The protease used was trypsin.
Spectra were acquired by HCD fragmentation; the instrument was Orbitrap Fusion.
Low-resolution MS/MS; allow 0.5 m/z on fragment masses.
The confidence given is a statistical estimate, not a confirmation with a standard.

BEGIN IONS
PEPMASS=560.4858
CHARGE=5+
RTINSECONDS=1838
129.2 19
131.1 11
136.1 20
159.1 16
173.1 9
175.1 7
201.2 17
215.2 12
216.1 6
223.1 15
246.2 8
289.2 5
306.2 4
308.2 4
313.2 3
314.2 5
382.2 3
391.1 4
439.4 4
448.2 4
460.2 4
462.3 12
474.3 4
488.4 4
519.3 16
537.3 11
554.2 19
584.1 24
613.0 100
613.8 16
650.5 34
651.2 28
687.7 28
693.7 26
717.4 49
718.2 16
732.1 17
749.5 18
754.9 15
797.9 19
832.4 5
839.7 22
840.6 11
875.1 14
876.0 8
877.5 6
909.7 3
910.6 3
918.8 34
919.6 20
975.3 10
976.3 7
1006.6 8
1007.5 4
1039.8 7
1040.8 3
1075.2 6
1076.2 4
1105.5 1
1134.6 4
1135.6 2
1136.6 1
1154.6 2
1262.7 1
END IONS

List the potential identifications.
TGSYGALAEISASKEAQKEKDTAGVMR
Confidence in the match: 99%

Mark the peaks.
[(175.1, "y1"), (306.2, "y2"), (462.3, "y4"), (749.5, "y7"), (877.5, "y8"), (439.4, "y8 2+"), (1006.6, "y9"), (1134.6, "y10"), (1262.7, "y11"), (732.1, "y13 2+"), (488.4, "y13 3+"), (839.7, "y15 2+"), (875.1, "y16 2+"), (584.1, "y16 3+"), (918.8, "y17 2+"), (613.0, "y17 3+"), (975.3, "y18 2+"), (1039.8, "y19 2+"), (693.7, "y19 3+"), (1075.2, "y20 2+"), (717.4, "y20 3+"), (754.9, "y21 3+"), (797.9, "y23 3+"), (159.1, "b2"), (246.2, "b3"), (537.3, "b6"), (289.2, "y2-NH3"), (909.7, "y17-H2O 2+"), (391.1, "b4-H2O"), (448.2, "b5-H2O"), (519.3, "b6-H2O"), (832.4, "b9-H2O"), (131.1, "a2"), (650.5, "b7 or y18 3+"), (136.1, "imm(Y)"), (1007.5, "y9 13C"), (1135.6, "y10 13C")]